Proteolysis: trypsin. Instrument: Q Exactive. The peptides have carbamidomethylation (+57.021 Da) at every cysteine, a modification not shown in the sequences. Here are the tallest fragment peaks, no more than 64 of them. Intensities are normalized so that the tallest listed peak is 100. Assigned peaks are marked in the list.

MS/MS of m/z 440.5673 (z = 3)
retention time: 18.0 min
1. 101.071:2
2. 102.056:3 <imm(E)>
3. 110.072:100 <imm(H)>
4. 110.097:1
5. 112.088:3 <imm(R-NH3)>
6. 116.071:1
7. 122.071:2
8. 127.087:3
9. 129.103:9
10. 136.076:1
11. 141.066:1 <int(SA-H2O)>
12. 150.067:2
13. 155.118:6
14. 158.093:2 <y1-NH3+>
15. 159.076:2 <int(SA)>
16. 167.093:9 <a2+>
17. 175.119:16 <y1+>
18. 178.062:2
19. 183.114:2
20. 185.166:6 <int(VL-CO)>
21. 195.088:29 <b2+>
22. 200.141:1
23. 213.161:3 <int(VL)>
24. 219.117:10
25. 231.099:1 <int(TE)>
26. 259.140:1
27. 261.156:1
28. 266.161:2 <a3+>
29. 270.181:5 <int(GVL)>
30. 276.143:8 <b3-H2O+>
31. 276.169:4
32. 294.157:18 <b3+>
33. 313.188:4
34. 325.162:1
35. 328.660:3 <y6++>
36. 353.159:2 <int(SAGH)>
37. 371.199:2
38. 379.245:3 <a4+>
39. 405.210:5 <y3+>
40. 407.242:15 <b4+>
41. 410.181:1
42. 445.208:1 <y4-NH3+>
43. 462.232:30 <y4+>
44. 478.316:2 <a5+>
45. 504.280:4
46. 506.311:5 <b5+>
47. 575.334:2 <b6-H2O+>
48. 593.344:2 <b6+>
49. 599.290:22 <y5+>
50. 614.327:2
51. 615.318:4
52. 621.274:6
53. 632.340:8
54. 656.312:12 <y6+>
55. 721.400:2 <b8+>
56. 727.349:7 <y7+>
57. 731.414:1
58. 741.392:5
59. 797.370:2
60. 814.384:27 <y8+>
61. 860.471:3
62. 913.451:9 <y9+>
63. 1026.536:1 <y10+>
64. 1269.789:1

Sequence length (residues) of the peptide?
A total of 13 residues.

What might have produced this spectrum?
* HGVLVSAGHGTER | 0.98

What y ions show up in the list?
y1, y3, y4, y5, y6, y7, y8, y9 and y10.

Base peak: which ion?
The ion imm(H) gives the peak at m/z 110.072; it corresponds to the immonium ion of histidine.

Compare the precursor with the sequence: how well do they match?
We calculate m/z 440.5653, so the error is +4.4 ppm.